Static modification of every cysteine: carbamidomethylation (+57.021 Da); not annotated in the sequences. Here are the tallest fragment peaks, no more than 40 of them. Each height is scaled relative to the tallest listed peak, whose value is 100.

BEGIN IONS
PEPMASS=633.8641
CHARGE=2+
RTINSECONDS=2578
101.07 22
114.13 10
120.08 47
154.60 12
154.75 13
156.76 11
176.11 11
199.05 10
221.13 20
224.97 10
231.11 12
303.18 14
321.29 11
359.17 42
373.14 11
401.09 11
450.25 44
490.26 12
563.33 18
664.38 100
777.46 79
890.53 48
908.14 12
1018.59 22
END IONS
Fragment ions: y6 (664.38), y7 (777.46), y8 (890.53), immonium F (120.08), y4 (450.25), b3-H2O (359.17), y9 (1018.59), immonium Q (101.07), a2 (221.13), y5 (563.33), y3 (303.18), b4 (490.26), b2-H2O (231.11)
Match: FTQLLTLFAGR
Match confidence: high
Modifications: none; Elemental formula: C60H95N15O15; Monoisotopic mass: 1265.7132 Da; Error: +0.3 ppm; Share of listed intensity explained: 80%; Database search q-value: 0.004; Measured neutral mass: 1265.714 Da; Termini: one end was not made by the enzyme

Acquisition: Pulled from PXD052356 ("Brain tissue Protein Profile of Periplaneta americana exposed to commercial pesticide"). Taxonomy: Periplaneta americana. Brain lysate in urea/thiourea buffer, TCEP/DTT reduction, trypsin digestion, desalting; EASY-nLC 1200 with PepMap C18 50 cm column, 60 min gradient; Q Exactive Plus Orbitrap, m/z 350-2000. Experimental condition: material: brain tissue; treatment: commercial pesticide (Laxman Rekha). Digestion of the proteins employed trypsin. The fragmentation method was HCD.